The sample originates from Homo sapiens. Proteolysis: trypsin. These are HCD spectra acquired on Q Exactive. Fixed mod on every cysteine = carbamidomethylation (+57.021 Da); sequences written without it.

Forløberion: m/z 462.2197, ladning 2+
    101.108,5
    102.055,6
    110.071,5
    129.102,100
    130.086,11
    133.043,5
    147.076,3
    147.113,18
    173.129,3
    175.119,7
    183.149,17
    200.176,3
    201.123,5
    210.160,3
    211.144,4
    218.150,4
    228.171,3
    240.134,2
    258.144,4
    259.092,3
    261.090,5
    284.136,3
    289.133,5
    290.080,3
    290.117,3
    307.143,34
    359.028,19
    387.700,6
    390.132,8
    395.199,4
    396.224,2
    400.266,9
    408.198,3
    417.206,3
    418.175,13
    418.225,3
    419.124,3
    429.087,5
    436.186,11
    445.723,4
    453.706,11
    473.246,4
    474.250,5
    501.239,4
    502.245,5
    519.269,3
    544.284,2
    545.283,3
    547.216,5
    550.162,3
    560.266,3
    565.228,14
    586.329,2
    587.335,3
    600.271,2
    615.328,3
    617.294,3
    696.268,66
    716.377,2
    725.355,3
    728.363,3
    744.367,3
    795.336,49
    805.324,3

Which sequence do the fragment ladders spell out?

The 2+ precursor at m/z 462.2197 corresponds to a neutral mass of 922.425 Da.

y ladder from the C-terminus, baseline water + proton = 19.018:
y1 147.113: +128.095 = K
y2 307.143: +160.030 = C(+57.02)
y3 436.186: +129.043 = E
y4 565.228: +129.042 = E
y5 696.268: +131.040 = M
y6 795.336: +99.068 = V
Step from the last y ion to MH+: 128.10 = K

b ladder, read from the N-terminal end, beginning with a proton (1.007):
b2 228.171: +227.164 = perhaps K + V (order unknown)
b? 617.294: +389.123 = a gap of unknown composition
The whole peptide (MH+ - H2O) lies 288.13 above the last b ion, matching perhaps C(+57.02) + K (order unknown)

Assigned peptide KVMEECK, theoretical mass 922.425 Da.

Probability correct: 99%
Marked peaks:
mz,ion
147.113,y1
307.143,y2
436.186,y3
565.228,y4
696.268,y5
795.336,y6
228.171,b2
617.294,b5
129.102,y1-18
130.086,y1-17
289.133,y2-18
290.117,y2-17
418.175,y3-18
547.216,y4-18
210.160,b2-18
211.144,b2-17
600.271,b5-17
101.108,a1
200.176,a2
453.706,prec-17^2
259.092,internal EE
261.090,internal ME
290.080,internal EC
390.132,internal MEE
419.124,internal EEC
550.162,internal MEEC
102.055,imm E
133.043,imm C(cam)